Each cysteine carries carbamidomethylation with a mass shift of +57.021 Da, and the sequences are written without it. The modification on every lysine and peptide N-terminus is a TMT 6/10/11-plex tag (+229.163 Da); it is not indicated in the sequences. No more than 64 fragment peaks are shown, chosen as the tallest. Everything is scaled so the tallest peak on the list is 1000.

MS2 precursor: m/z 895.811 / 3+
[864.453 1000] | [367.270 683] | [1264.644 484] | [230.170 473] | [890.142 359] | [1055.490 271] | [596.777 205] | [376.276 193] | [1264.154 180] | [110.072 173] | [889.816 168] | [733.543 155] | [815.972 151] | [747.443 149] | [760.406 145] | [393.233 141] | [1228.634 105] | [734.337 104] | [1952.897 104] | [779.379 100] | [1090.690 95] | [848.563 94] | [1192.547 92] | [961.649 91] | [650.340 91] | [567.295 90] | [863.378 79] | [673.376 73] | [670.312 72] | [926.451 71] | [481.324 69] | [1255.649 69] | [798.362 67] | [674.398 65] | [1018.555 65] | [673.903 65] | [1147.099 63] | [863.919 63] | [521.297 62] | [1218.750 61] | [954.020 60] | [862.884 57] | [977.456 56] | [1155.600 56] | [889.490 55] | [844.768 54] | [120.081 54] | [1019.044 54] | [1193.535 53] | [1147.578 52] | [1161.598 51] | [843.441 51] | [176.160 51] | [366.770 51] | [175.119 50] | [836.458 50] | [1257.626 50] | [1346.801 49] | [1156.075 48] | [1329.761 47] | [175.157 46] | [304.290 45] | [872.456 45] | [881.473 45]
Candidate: YQEEFEHFQQELDKK
P(correct): 99%
Not ruled out: n/a
Formula: C114[13C]12H188N25[15N]3O36
Calculated mass: 2684.4055 Da
Intensity explained: 60%
Cleavages seen: 14 of 14
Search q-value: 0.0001
Ions assigned:
367.270,y2++
230.170,tag ion
890.142,prec-NH3+++
1055.490,b6
596.777,b7++
376.276,y1
110.072,imm. H
889.816,prec-H2O+++
733.543,y2
815.972,y9++
747.443,y8++
393.233,b1
734.337,b9++
1952.897,b13
779.379,b4
1090.690,y5
848.563,y3
1192.547,b7
961.649,y4
650.340,b3
863.378,b11++ isotope
670.312,b8++
926.451,b5
481.324,y4++
798.362,b10++
1018.555,y12++
673.903,y7++
1147.099,y14++
521.297,b2
1218.750,y6
954.020,y11++
862.884,b11++
120.081,imm. F
1346.801,y7
1329.761,y7-NH3

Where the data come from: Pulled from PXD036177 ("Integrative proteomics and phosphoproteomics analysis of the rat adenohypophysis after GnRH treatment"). The specimen is from Rattus norvegicus. Sample conditions: material: adenohypophysis; multiplexed conditions: negative control and GnRH (gonadorelin) treated. Digestion was done with trypsin. Setup: Q Exactive HF, HCD.